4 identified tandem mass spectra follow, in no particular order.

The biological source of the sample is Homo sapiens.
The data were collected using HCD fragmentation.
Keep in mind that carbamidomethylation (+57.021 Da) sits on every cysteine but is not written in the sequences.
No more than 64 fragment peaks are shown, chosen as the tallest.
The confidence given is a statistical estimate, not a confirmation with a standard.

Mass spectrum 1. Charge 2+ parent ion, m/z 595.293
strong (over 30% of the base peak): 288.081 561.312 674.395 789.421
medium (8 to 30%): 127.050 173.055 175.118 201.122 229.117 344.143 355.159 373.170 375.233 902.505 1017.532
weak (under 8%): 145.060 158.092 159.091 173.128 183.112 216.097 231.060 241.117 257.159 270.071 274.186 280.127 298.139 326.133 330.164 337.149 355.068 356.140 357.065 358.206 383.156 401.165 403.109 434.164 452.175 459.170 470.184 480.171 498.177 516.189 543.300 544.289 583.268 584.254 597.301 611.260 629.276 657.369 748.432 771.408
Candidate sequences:
#1 GDDLDLWTVR - 99%
Modifications: none | Bonds covered: 8 of 9 | From protein: Stromal cell-derived factor 2-like protein 1 (SDF2L1, Q9HCN8) | Measured neutral mass: 1188.571 Da
Labelled peaks: [(145.060, "a2"), (158.092, "y1-NH3"), (159.091, "immonium W"), (173.055, "b2"), (173.128, "int(TV-CO)"), (175.118, "y1"), (183.112, "int(TV-H2O)"), (201.122, "int(TV)"), (229.117, "int(DL)"), (231.060, "int(DD)"), (257.159, "y2-NH3"), (270.071, "b3-H2O"), (274.186, "y2"), (288.081, "b3"), (344.143, "int(DDL)"), (358.206, "y3-NH3"), (373.170, "a4"), (375.233, "y3"), (383.156, "b4-H2O"), (401.165, "b4"), (459.170, "int(DDLD)"), (498.177, "b5-H2O"), (516.189, "b5"), (543.300, "y4-H2O"), (544.289, "y4-NH3"), (561.312, "y4"), (611.260, "b6-H2O"), (629.276, "b6"), (657.369, "y5-NH3"), (674.395, "y5"), (771.408, "y6-H2O"), (789.421, "y6"), (902.505, "y7"), (1017.532, "y8")]

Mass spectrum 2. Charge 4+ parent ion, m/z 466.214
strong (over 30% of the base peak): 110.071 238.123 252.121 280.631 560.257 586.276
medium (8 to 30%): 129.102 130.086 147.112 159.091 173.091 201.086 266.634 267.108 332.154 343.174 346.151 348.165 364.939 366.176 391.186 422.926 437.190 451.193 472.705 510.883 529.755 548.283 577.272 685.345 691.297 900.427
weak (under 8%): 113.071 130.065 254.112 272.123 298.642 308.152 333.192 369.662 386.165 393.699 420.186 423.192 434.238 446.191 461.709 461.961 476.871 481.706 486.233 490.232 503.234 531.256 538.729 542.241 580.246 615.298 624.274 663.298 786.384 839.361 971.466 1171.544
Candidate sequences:
#1 HEVHGMP[Oxidation]SANTHNTWK - 99%
Modifications: oxidation on P7 | Bonds covered: 14 of 15 | From protein: Stromal cell-derived factor 2-like protein 1 (SDF2L1, Q9HCN8) | Measured neutral mass: 1860.827 Da
Labelled peaks: [(110.071, "immonium H"), (129.102, "y1-H2O"), (130.086, "y1-NH3"), (147.112, "y1"), (159.091, "immonium W"), (173.091, "int(P[Oxidation]S-CO)"), (201.086, "int(P[Oxidation]S)"), (252.121, "b4²⁺"), (254.112, "int(P[Oxidation]SA-H2O)"), (267.108, "b2"), (272.123, "int(P[Oxidation]SA)"), (280.631, "b5²⁺"), (333.192, "y2"), (343.174, "y5²⁺"), (346.151, "b6²⁺"), (348.165, "b3-H2O"), (366.176, "b3"), (386.165, "int(P[Oxidation]SAN)"), (391.186, "y10³⁺"), (393.699, "y6²⁺"), (434.238, "y3"), (437.190, "b8-H2O²⁺"), (446.191, "b8²⁺"), (461.709, "precursor-H2O⁴⁺"), (461.961, "precursor-NH3⁴⁺"), (472.705, "b9-H2O²⁺"), (476.871, "b13³⁺"), (481.706, "b9²⁺"), (486.233, "y8²⁺"), (503.234, "b4"), (529.755, "y9²⁺"), (531.256, "y4-NH3"), (538.729, "b10²⁺"), (542.241, "b5-H2O"), (548.283, "y4"), (560.257, "b5"), (577.272, "y10-H2O²⁺"), (580.246, "b11-H2O²⁺"), (586.276, "y10²⁺"), (624.274, "int(P[Oxidation]SANTH)"), (663.298, "a6"), (685.345, "y5"), (691.297, "b6"), (786.384, "y6"), (900.427, "y7"), (971.466, "y8"), (1171.544, "y10")]

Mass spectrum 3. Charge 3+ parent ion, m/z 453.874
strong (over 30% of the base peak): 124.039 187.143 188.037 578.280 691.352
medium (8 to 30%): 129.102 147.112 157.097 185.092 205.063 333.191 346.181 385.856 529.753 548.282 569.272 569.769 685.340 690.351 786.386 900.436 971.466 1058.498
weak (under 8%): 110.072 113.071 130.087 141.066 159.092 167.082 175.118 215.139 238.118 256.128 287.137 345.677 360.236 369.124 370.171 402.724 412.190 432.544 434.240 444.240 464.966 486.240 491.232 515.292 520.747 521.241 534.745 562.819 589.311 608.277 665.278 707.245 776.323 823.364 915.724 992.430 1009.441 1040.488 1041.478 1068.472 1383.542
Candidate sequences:
#1 GM[Oxidation]PSANTHNTWK - 99%
Modifications: oxidation on M2 | Bonds covered: 10 of 11 | From protein: Stromal cell-derived factor 2-like protein 1 (SDF2L1, Q9HCN8) | Measured neutral mass: 1358.600 Da
Labelled peaks: [(110.072, "immonium H"), (129.102, "y1-H2O"), (130.087, "y1-NH3"), (141.066, "b2-CH4SO"), (147.112, "y1"), (157.097, "int(PS-CO)"), (159.092, "immonium W"), (167.082, "int(PS-H2O)"), (185.092, "int(PS)"), (205.063, "b2"), (238.118, "b3-CH4SO"), (256.128, "int(PSA)"), (287.137, "int(ANT)"), (333.191, "y2"), (370.171, "int(PSAN)"), (385.856, "y10³⁺"), (432.544, "precursor-CH4SO³⁺"), (434.240, "y3"), (486.240, "y8²⁺"), (520.747, "y9-H2O²⁺"), (521.241, "y9-NH3²⁺"), (529.753, "y9²⁺"), (548.282, "y4"), (569.272, "y10-H2O²⁺"), (569.769, "y10-NH3²⁺"), (578.280, "y10²⁺"), (608.277, "int(PSANTH)"), (685.340, "y5"), (786.386, "y6"), (900.436, "y7"), (971.466, "y8"), (1040.488, "y9-H2O"), (1041.478, "y9-NH3"), (1058.498, "y9")]

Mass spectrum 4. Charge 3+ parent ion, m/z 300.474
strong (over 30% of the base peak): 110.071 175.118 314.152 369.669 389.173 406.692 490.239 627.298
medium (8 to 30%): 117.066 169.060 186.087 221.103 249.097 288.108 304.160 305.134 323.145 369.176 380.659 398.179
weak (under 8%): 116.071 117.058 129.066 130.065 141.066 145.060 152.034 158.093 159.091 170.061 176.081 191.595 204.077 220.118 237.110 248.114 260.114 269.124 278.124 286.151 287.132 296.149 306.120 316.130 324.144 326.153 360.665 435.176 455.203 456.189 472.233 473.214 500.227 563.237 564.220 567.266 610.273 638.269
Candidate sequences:
#1 SGQHWER - 99%
Modifications: none | Bonds covered: 6 of 6 | From protein: Stromal cell-derived factor 2-like protein 1 (SDF2L1, Q9HCN8) | Measured neutral mass: 898.400 Da
Labelled peaks: [(110.071, "immonium H"), (117.066, "a2"), (145.060, "b2"), (158.093, "y1-NH3"), (159.091, "immonium W"), (175.118, "y1"), (186.087, "int(GQ)"), (237.110, "y3-NH3²⁺"), (286.151, "y2-H2O"), (287.132, "y2-NH3"), (296.149, "int(HW-CO)"), (304.160, "y2"), (314.152, "y4²⁺"), (316.130, "int(WE)"), (323.145, "int(GQH)"), (324.144, "int(HW)"), (369.176, "y5-H2O²⁺"), (369.669, "y5-NH3²⁺"), (398.179, "y6-NH3²⁺"), (406.692, "y6²⁺"), (472.233, "y3-H2O"), (473.214, "y3-NH3"), (490.239, "y3"), (610.273, "y4-NH3"), (627.298, "y4")]